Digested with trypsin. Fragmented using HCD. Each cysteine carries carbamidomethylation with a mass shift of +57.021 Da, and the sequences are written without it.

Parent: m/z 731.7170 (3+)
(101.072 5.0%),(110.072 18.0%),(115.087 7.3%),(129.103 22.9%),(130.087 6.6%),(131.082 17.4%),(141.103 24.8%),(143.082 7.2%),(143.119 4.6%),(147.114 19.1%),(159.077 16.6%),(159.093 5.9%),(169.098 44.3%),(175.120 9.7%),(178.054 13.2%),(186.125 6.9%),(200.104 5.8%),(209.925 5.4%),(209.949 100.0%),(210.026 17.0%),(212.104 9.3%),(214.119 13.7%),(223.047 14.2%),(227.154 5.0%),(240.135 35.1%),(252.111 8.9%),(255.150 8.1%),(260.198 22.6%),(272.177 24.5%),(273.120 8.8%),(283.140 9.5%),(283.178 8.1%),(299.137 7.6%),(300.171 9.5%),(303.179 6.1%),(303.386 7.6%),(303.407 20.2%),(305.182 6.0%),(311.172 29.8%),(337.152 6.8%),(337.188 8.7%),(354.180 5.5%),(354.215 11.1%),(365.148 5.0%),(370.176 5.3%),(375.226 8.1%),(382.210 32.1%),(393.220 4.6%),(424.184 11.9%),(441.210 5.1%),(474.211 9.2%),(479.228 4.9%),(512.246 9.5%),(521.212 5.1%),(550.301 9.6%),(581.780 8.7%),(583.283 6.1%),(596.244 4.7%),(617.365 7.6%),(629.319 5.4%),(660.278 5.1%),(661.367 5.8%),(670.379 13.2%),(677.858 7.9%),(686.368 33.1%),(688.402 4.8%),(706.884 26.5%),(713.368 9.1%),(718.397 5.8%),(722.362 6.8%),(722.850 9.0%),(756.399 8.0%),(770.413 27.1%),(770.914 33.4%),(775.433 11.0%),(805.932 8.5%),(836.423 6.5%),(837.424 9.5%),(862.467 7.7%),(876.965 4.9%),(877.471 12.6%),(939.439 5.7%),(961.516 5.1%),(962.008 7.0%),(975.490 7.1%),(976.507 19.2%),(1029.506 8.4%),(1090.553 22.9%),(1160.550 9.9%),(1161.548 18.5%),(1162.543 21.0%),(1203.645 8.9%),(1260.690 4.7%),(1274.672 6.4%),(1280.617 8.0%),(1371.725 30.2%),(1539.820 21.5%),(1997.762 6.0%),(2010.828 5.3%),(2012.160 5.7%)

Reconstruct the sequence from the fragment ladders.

The precursor sits at m/z 731.7170 with charge 3+, so the neutral mass is 2192.129 Da.

Reading the y ions from the C-terminus, with water plus a proton (19.018) as the start:
y1 147.114: +128.096 = K
y2 260.198: +113.084 = L/I
y3 375.226: +115.028 = D
y ion 617.365: +242.139 = a gap, perhaps E + L/I, or K + N
y ion 688.402: +71.037 = A
y ion 775.433: +87.031 = S
y ion 862.467: +87.034 = S
y ion 976.507: +114.040 = N
y ion 1090.553: +114.046 = N
y ion 1203.645: +113.092 = L/I
y ion 1274.672: +71.027 = A
y ion 1371.725: +97.053 = P
y ion 1539.820: +168.095 = a gap, perhaps A + P
Intact peptide (MH+) less the final y ion: 653.32 = residues left unassigned

b ions: N-terminus first, starting mass one proton (1.007):
b2 159.077: +158.070 = a gap, perhaps A + S, or G + T
b3 273.120: +114.043 = N
b4 370.176: +97.056 = P
b5 441.210: +71.034 = A
b6 512.246: +71.036 = A
b7 583.283: +71.037 = A

The complement of y 1539.820 lies 71.04 from b 583.283: A

These steps get as far as [158.070]NPAAAA[168.095]PALNNSSA[242.139]DLK, leaving the gaps open. Read L as L or I.

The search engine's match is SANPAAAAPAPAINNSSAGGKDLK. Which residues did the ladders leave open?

The gap of 158.070 is SA, calculated 158.069.
The gap of 168.095 is PA, calculated 168.090.
The gap of 242.139 is GGK, calculated 242.138.
Peptide mass: 2192.119 Da (calculated).

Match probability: 0.99
Assigned peaks: 147.114 y(1); 260.198 y(2); 375.226 y(3); 617.365 y(6); 688.402 y(7); 775.433 y(8); 862.467 y(9); 976.507 y(10); 1090.553 y(11); 1203.645 y(12); 1274.672 y(13); 1371.725 y(14); 686.368 y(14)++; 1539.820 y(16); 770.413 y(16)++; 805.932 y(17)++; 876.965 y(19)++; 159.077 b(2); 273.120 b(3); 370.176 b(4); 441.210 b(5); 512.246 b(6); 583.283 b(7); 129.103 y(1)-H2O; 130.087 y(1)-NH3; 677.858 y(14)-NH3++; 713.368 y(15)-NH3++; 424.184 b(5)-NH3; 131.082 a(2); 214.119 internal AAA; 240.135 internal PAA; 283.140 internal ANP; 311.172 internal PAAA; 337.188 internal APAP; 354.180 internal ANPA; 382.210 internal PAAAA; 770.914 y(16)++ iso1